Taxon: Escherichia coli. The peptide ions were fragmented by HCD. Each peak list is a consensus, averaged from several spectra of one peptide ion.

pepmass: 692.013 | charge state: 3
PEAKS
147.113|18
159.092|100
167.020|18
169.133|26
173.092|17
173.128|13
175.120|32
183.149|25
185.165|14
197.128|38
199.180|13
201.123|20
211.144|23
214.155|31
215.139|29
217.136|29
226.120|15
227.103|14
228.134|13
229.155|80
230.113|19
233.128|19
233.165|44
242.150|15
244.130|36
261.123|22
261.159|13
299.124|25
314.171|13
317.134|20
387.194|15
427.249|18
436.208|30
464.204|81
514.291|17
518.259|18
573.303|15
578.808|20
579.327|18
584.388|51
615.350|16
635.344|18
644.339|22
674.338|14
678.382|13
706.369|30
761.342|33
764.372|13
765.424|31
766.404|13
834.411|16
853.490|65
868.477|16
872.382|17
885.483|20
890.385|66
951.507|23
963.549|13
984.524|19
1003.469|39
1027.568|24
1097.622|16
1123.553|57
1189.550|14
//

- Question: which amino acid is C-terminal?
  K (lysine).

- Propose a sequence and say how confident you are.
  QLPYLAQAWIENENQEK
Confidence in the match: 0.99

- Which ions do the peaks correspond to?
  imm W at 159.092; y7 at 890.385; y8 at 1003.469; y6 at 761.342; a2 at 214.155; internal-PYLAQA at 644.339; b8 at 885.483; y1 at 147.113; y4 at 518.259; y7-H2O at 872.382; b5 at 615.350; internal-PYLAQ at 573.303; b2 at 242.150; y9 at 1189.550

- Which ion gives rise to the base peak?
  m/z 159.092 is imm W: the immonium ion of tryptophan.

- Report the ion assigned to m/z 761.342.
  The peak at m/z 761.342 comes from y6, that is, the last 6 residues (NENQEK), charge 1+.